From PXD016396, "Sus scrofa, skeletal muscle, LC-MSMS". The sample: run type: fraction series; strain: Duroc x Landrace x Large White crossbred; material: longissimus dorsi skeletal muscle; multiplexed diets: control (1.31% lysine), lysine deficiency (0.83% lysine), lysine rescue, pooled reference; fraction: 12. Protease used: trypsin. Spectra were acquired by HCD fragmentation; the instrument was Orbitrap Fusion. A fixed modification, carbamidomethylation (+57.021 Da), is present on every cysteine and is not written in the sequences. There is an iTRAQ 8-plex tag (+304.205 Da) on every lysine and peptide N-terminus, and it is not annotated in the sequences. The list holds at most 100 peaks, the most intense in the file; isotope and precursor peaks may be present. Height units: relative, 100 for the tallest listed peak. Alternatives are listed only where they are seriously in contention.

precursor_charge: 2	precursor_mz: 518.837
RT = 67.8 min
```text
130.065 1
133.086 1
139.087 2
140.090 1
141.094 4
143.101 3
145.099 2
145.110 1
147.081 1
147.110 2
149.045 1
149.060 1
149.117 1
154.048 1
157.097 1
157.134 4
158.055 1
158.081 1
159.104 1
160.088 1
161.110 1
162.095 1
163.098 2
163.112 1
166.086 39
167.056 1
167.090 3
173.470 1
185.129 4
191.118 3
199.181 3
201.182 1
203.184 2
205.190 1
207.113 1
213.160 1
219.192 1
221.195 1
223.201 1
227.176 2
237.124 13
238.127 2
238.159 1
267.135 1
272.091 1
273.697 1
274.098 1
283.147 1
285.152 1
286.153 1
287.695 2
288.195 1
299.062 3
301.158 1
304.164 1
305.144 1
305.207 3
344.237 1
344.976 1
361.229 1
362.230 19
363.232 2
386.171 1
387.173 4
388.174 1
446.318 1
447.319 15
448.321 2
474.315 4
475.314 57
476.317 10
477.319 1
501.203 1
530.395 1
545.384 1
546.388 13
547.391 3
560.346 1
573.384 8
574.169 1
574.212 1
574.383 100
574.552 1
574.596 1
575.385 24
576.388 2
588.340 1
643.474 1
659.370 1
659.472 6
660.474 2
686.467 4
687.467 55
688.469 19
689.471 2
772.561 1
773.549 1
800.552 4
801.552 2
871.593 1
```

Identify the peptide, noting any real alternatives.
GLVLIAF (confident, 98%)

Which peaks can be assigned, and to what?
166.086 [y1 +F], 237.124 [y2 +A], 362.230 [b1 +G], 475.314 [b2 +L], 574.383 [b3 +V], 687.467 [b4 +L], 800.552 [b5 +I], 871.593 [b6 +A], 447.319 [a2], 546.388 [a3], 659.472 [a4], 157.134 [int(IA-CO)], 185.129 [int(IA)], 199.181 [int(LI-CO)], 213.160 [int(LV)], 227.176 [int(LI)], 167.090 [y1 13C], 238.127 [y2 13C], 363.232 [b1 13C], 448.321 [a2 13C], 476.317 [b2 13C], 477.319 [b2 13C2], 547.391 [a3 13C], 575.385 [b3 13C], 576.388 [b3 13C2], 660.474 [a4 13C], 688.469 [b4 13C], 689.471 [b4 13C2], 801.552 [b5 13C]

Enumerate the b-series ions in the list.
b1, b2, b3, b4, b5 and b6.

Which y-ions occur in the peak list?
y1 and y2.